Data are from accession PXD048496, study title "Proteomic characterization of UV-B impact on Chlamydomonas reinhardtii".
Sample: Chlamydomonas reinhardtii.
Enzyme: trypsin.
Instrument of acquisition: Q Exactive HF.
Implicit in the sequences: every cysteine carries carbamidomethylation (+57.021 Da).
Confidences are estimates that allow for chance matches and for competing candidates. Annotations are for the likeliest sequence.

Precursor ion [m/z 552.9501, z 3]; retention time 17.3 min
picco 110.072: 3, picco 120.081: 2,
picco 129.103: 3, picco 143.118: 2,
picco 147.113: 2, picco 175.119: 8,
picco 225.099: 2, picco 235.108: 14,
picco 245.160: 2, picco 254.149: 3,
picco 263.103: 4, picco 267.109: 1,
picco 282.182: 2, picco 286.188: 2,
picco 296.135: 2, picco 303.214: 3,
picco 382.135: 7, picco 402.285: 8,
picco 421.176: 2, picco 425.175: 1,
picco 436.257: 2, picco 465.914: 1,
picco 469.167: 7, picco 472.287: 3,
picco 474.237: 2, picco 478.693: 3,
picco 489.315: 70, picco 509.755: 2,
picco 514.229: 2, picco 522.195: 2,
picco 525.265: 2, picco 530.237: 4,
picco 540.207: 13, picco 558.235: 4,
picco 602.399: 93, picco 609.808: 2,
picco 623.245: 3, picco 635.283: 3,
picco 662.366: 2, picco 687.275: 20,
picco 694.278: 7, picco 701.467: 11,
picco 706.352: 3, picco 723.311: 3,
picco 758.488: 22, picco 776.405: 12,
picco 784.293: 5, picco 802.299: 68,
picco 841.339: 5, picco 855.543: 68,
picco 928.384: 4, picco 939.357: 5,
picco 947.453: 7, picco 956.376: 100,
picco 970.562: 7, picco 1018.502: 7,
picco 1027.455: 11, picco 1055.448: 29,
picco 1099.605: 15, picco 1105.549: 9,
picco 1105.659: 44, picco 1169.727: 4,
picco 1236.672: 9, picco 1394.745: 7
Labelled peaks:
- 956.376: b9
- 602.399: y5
- 489.315: y4
- 802.299: b7
- 855.543: y8
- 1055.448: b10
- 758.488: y7
- 687.275: b6
- 1099.605: y10
- 235.108: a2
- 701.467: y6
- 1027.455: a10
- 1236.672: y11
- 402.285: y3
- 175.119: y1
- 1394.745: y13
- 970.562: y9
- 469.167: internal-SHED
- 382.135: internal-HED
- 784.293: b7-H2O
- 530.237: a5
- 928.384: a9
- 263.103: b2
- 558.235: b5
- 303.214: y2
- 254.149: internal-PGV
- 472.287: y4-NH3
- 110.072: imm H
- 478.693: b9++
- 120.081: imm F
- 286.188: y2-NH3
- 296.135: internal-ASH
- 225.099: internal-SH
- 245.160: y4++
- 421.176: b4
- 267.109: internal-HE
- 425.175: internal-ASHE
Best candidate: DFASHEDPGVLSVKR
Estimated confidence: 99%
Chemical formula: C72H113N21O24 | Backbone bonds with an ion: 12 of 14 | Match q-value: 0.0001 | Protein match: Transaldolase (CHLRE_01g032650v5, A0A2K3E6V1) | Location: 266-280 | Observed mass: 1655.828 Da | Residues the ladder does not order: D1-F2, A3-S4